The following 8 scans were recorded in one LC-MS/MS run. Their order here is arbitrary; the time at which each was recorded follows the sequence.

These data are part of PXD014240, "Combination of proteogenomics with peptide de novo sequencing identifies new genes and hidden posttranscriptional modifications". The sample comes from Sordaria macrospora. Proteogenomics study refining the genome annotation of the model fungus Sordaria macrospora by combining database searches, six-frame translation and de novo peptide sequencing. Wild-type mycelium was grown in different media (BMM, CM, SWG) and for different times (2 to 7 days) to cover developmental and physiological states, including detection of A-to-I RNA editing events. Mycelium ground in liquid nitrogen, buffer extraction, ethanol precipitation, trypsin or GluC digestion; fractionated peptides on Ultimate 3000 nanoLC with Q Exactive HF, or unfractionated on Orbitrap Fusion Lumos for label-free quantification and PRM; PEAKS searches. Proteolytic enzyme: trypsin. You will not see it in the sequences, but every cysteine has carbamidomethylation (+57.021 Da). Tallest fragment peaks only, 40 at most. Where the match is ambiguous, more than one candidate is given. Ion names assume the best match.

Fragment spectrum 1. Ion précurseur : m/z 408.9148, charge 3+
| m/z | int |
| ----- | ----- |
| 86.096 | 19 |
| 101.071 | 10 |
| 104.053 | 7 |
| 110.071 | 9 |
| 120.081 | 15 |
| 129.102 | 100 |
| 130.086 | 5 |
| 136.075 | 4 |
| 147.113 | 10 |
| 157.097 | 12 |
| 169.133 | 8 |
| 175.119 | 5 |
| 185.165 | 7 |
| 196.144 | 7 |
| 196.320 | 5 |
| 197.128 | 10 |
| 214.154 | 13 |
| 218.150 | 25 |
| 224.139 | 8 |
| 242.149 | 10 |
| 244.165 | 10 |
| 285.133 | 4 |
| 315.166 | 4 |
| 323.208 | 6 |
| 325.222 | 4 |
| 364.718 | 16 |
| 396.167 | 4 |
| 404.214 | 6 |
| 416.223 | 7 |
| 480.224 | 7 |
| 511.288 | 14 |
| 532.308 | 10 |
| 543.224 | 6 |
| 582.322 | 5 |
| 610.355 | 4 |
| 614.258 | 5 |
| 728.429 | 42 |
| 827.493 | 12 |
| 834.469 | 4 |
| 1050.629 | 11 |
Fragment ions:
ion	m/z
y1 +K	147.113
y2 +A	218.150
y4 +AD	404.214
y5 +K	532.308
y7 +PV	728.429
y7++	364.718
y8 +V	827.493
b2 +GV	157.097
y1-NH3	130.086
y3-H2O	315.166
y10-H2O	1050.629
a2	129.102
internal-VP-CO	169.133
internal-VP	197.128
internal-QI-CO	214.154
internal-QI	242.149
internal-PVK	325.222
internal-PVKAD	511.288
internal-PVKADA	582.322
Imm-L/I	86.096
Imm-Q	101.071
Call: GVQIVPVKADAK
Match confidence: 99%
Runners-up: none close
Retention time: 25.1 min

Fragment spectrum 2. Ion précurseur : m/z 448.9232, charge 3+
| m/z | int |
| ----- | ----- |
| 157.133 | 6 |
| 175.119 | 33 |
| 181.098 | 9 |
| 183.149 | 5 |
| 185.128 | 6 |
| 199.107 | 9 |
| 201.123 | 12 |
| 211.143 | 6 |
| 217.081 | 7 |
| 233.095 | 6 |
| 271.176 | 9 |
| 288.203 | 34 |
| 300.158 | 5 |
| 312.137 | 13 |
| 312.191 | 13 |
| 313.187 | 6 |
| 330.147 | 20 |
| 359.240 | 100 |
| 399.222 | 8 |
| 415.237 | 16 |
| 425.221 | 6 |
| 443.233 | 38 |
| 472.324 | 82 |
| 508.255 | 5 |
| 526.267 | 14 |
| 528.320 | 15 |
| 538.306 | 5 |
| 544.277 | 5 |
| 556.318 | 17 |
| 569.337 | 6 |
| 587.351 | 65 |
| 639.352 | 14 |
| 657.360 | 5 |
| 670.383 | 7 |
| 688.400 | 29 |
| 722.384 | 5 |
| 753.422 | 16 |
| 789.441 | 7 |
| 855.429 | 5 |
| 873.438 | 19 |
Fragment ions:
ion	m/z
y1 +R	175.119
y2 +L	288.203
y3 +A	359.240
y4 +L	472.324
y5 +D	587.351
y6 +T	688.400
y7 +T	789.441
b2 +LP	211.143
b3 +T	312.191
b4 +M	443.233
b5 +L	556.318
b6 +T	657.360
b8 +TD	873.438
y2-NH3	271.176
y5-H2O	569.337
y6-H2O	670.383
b4-H2O	425.221
b5-H2O	538.306
b6-H2O	639.352
b8-H2O	855.429
a2	183.149
a4	415.237
a5	528.320
internal-LA-CO	157.133
internal-PT-H2O	181.098
internal-LA	185.128
internal-PT	199.107
internal-TD	217.081
internal-TM	233.095
internal-DLA	300.158
internal-PTM-H2O	312.137
internal-PTM	330.147
internal-PTMLT	544.277
Call: LPTMLTTDLALR
Match confidence: 98%
Runners-up: none close
Retention time: 70.3 min

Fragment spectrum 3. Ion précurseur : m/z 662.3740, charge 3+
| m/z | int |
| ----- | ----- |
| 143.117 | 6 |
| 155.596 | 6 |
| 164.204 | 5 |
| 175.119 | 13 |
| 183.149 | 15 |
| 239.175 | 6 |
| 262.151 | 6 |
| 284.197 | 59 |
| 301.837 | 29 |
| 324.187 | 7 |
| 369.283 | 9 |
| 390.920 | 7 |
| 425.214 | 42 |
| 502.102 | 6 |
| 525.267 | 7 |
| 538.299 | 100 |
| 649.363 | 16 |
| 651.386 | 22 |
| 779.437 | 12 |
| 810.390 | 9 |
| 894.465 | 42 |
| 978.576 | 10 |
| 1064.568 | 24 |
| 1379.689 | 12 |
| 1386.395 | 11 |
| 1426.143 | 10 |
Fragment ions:
ion	m/z
y1 +R	175.119
y2 +S	262.151
y3 +Y	425.214
y4 +L	538.299
y5 +L	651.386
y6 +Q	779.437
y7 +D	894.465
y9 +GI	1064.568
b3 +LGL	284.197
a2	143.117
internal-PLNAE	525.267
Call: LGLIPLNAEGIDQLLYSR
Match confidence: 99%
Runners-up: none close
Retention time: 102.4 min

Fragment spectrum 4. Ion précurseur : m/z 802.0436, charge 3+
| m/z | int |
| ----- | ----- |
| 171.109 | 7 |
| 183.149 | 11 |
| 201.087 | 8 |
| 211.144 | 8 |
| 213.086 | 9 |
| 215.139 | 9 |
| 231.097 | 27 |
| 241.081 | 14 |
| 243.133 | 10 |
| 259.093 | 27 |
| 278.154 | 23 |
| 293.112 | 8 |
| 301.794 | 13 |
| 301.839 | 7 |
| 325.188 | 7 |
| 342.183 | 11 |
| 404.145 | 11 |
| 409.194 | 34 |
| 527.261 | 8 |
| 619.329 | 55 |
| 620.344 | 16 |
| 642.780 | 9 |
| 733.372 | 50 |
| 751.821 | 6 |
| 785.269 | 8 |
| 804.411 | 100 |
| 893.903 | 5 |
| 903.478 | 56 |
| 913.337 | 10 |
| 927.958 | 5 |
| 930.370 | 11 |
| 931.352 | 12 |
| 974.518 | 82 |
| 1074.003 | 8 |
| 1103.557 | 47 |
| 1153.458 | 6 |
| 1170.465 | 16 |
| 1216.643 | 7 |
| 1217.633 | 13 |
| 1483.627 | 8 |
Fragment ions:
ion	m/z
y2 +MK	278.154
y3 +M	409.194
y5 +PI	619.329
y6 +N	733.372
y7 +A	804.411
y8 +V	903.478
y9 +A	974.518
y10 +E	1103.557
y11 +L	1216.643
b2 +EE	259.093
b7	931.352
b2-H2O	241.081
b3-H2O	404.145
b6-H2O	785.269
b7-H2O	913.337
b9-H2O	1170.465
b10-NH3++	642.780
b12-H2O	1483.627
a2	231.097
internal-PI-CO	183.149
internal-EA	201.087
internal-PI	211.144
internal-EL-CO	215.139
internal-EL	243.133
internal-EY	293.112
internal-NPI	325.188
internal-PIM	342.183
Call: EEYEDHQKELEAVANPIMMK
Match confidence: 99%
Runners-up: none close
Retention time: 50.7 min

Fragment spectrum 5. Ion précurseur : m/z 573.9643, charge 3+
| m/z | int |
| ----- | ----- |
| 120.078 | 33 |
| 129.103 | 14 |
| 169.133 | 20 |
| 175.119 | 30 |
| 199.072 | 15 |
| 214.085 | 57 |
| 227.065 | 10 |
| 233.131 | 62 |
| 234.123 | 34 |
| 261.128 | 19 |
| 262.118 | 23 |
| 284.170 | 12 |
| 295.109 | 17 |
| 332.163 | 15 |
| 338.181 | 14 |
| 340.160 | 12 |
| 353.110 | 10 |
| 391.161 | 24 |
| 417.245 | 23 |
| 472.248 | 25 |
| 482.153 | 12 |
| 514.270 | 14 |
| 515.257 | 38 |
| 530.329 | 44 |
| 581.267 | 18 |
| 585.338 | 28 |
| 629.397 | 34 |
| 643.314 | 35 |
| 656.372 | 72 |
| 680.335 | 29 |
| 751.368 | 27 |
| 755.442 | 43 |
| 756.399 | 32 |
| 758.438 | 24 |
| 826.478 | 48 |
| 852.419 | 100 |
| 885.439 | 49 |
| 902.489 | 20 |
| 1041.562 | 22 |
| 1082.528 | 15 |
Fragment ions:
ion	m/z
y2 +HK	284.170
y4 +ST	472.248
y5 +L	585.338
y6 +A	656.372
y7 +V	755.442
y8 +A	826.478
y10 +SQ	1041.562
b2 +M[Oxidation]I	261.128
b3 +A	332.163
y1-H2O	129.103
b5-H2O	514.270
a2	233.131
Call: M[Oxidation]IATVM[Oxidation]SQAVALSTHK
Match confidence: 99%
Runners-up: none close
Probable second peptide in the scan: NFEIQGPADR, charge 2, m/z 573.78; its peaks: y1 175.119, b2 262.118, b3 391.161, y5 515.257, y6 643.314, y7 756.399, y8 885.439
Retention time: 32.1 min

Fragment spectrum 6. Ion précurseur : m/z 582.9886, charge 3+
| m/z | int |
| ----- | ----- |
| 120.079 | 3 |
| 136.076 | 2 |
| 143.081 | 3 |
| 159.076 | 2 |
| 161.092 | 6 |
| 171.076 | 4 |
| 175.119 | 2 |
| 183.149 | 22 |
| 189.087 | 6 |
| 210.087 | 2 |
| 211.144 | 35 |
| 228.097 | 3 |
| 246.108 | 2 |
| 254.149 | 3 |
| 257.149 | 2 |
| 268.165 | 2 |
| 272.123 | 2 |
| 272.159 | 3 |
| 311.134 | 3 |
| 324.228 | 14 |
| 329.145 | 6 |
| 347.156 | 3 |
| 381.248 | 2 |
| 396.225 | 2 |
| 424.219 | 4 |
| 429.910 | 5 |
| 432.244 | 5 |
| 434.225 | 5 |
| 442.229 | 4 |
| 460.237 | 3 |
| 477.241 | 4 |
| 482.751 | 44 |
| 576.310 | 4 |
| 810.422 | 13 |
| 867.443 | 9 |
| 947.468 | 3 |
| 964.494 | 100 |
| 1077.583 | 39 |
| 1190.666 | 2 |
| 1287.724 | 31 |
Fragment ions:
ion	m/z
y1 +R	175.119
y4 +QSS	477.241
y5 +V	576.310
y7 +PH	810.422
y8 +G	867.443
y8++	434.225
y9 +P	964.494
y9++	482.751
y10 +L	1077.583
y11 +I	1190.666
y12 +P	1287.724
b2 +TS	189.087
b4 +TG	347.156
b5 +L	460.237
y9-NH3	947.468
b2-H2O	171.076
b3-H2O	272.123
b4-H2O	329.145
b5-H2O	442.229
a2	161.092
a5	432.244
internal-TG	159.076
internal-LP-CO	183.149
internal-LP	211.144
internal-STG-H2O	228.097
internal-STG	246.108
internal-TGL-H2O	254.149
internal-GLP	268.165
internal-TGL	272.159
internal-LPI	324.228
internal-GLPI	381.248
Call: TSTGLPILPGPHVQSSR
Match confidence: 99%
Runners-up: none close
Retention time: 45.3 min

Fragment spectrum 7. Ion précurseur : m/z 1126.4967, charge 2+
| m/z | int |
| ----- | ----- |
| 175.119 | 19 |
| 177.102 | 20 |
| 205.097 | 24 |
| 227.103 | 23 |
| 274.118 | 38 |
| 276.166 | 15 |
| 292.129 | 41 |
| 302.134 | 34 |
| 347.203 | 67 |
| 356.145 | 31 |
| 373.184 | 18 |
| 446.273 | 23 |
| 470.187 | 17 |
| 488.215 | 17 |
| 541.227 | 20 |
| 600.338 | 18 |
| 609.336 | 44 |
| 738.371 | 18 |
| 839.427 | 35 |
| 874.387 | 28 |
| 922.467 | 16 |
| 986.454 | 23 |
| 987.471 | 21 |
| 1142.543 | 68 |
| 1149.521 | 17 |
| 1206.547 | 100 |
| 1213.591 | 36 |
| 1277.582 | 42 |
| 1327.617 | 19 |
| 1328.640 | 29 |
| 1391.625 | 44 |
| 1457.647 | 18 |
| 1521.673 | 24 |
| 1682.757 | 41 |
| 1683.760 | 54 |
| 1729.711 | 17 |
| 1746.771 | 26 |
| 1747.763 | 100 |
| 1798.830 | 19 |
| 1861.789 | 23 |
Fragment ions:
ion	m/z
y1 +R	175.119
y2 +T	276.166
y3 +A	347.203
y4 +V	446.273
y5 +Y	609.336
y6 +E	738.371
y7 +T	839.427
y8 +M[Oxidation]	986.454
y9 +Y	1149.521
y10 +G	1206.547
y11 +A	1277.582
y12 +N	1391.625
y15 +PEE	1746.771
y16 +D	1861.789
b2 +GF	205.097
b3 +S	292.129
y8-CH4SO	922.467
y10-CH4SO	1142.543
y11-CH4SO	1213.591
y15-CH4SO	1682.757
b3-H2O	274.118
b4-H2O	373.184
b5-H2O	488.215
a2	177.102
internal-PE	227.103
internal-SVD	302.134
internal-PEE	356.145
internal-PEEN	470.187
internal-PEENA	541.227
y15-CH4SO iso1	1683.760
Call: GFSVDPEENAGYM[Oxidation]TEYVATR
Match confidence: 99%
Runners-up: none close
Retention time: 55.6 min

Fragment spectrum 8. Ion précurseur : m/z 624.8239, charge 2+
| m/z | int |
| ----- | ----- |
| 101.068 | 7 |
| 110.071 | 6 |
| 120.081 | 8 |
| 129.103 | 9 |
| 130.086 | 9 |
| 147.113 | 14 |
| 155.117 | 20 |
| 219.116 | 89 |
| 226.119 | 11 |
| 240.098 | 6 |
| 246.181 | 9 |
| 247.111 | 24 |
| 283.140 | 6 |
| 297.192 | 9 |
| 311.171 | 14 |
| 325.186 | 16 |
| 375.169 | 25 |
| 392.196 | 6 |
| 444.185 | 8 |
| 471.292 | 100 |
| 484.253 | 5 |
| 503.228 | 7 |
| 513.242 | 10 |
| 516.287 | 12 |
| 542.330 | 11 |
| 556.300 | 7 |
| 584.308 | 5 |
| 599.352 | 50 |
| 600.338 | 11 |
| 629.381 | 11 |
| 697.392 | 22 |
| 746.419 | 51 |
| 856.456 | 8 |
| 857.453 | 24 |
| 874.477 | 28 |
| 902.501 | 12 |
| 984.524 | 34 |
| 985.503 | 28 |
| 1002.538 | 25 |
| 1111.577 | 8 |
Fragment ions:
ion	m/z
y1 +K	147.113
y2 +V	246.181
y5 +PGA	471.292
y6 +A	542.330
y7 +G	599.352
y8 +F	746.419
y9 +Q	874.477
y10 +Q	1002.538
b2 +M[Oxidation]V	247.111
b3 +Q	375.169
b4 +Q	503.228
y1-H2O	129.103
y1-NH3	130.086
y9-NH3	857.453
y10-NH3	985.503
b3-CH4SO	311.171
a2	219.116
internal-GAP	226.119
internal-GAPG	283.140
internal-PGAV	325.186
Imm-F	120.081
Call: M[Oxidation]VQQFGAPGAVK
Match confidence: 99%
Runners-up: none close
Retention time: 29.2 min